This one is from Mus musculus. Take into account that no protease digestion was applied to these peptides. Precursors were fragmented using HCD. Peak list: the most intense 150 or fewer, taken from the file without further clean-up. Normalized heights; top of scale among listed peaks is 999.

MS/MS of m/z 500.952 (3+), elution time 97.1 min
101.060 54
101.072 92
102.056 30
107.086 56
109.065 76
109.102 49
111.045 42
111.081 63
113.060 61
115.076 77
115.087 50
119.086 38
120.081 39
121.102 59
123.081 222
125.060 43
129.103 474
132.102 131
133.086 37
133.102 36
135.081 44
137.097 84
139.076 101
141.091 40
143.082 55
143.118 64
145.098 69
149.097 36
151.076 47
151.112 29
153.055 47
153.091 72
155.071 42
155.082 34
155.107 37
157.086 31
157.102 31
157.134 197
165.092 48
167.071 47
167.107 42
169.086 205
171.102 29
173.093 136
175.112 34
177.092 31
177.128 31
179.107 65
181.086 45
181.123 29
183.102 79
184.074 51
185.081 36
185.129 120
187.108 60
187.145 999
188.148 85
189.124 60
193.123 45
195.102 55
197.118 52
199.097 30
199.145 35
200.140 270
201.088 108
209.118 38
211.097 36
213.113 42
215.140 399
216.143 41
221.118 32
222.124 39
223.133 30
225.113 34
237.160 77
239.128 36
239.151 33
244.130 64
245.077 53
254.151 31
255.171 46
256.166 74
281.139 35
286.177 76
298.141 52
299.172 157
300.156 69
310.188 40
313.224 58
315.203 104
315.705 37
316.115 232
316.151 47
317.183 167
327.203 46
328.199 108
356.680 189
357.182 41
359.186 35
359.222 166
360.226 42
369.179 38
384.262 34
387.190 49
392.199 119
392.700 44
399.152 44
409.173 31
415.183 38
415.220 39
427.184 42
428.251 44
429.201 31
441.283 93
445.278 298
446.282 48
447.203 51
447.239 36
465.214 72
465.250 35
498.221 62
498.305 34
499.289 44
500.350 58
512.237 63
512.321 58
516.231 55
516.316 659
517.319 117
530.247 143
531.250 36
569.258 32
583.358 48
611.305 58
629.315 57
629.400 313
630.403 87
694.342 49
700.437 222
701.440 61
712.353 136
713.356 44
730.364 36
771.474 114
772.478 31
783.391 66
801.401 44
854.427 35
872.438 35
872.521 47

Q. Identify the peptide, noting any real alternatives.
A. TLAEDVTAALAKQGL 99%

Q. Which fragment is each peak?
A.
- y1, 132.102
- y2, 189.124
- y3, 317.183
- y4, 445.278
- y5, 516.316
- y6, 629.400
- y6++, 315.203
- y7, 700.437
- y8, 771.474
- y9, 872.521
- b2, 215.140
- b3, 286.177
- b4, 415.220
- b5, 530.247
- b6, 629.315
- b7, 730.364
- b8, 801.401
- b9, 872.438
- y3-H2O, 299.172
- y3-NH3, 300.156
- y4-NH3, 428.251
- y5-NH3, 499.289
- b5-H2O, 512.237
- b6-H2O, 611.305
- b7-H2O, 712.353
- b8-H2O, 783.391
- b9-H2O, 854.427
- a2, 187.145
- internal AA-CO, 115.087
- internal AA, 143.082
- internal TA-CO, 145.098
- internal TA-H2O, 155.082
- internal LA-CO, 157.134
- internal TA, 173.093
- internal LA, 185.129
- internal AK, 200.140
- internal AE, 201.088
- internal TAA, 244.130
- internal ED, 245.077
- internal AAL, 256.166
- internal DVT-H2O, 298.141
- internal LAK, 313.224
- internal AED, 316.115
- internal DVT, 316.151
- internal AALA, 327.203
- internal AKQ, 328.199
- internal ALAK, 384.262
- internal DVTA, 387.190
- internal AEDV, 415.183
- internal LAED, 429.201
- internal LAKQ, 441.283
- immonium Q, 101.072
- immonium E, 102.056
- a2 isotope, 188.148
- b2 isotope, 216.143
- y6++ isotope, 315.705
- y4 isotope, 446.282
- y5 isotope, 517.319
- b5 isotope, 531.250
- y6 isotope, 630.403
- y7 isotope, 701.440
- b7-H2O isotope, 713.356
- y8 isotope, 772.478

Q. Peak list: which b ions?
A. b2, b3, b4, b5, b6, b7, b8 and b9.

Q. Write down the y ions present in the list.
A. y1, y2, y3, y4, y5, y6, y7, y8 and y9.

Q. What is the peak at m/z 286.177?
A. m/z: 286.177 | Ion: b3 | Description: the first 3 residues (TLA), charge 1+

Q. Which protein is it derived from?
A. Microtubule-associated protein 2 (Map2, P20357), residues 1814 to 1828.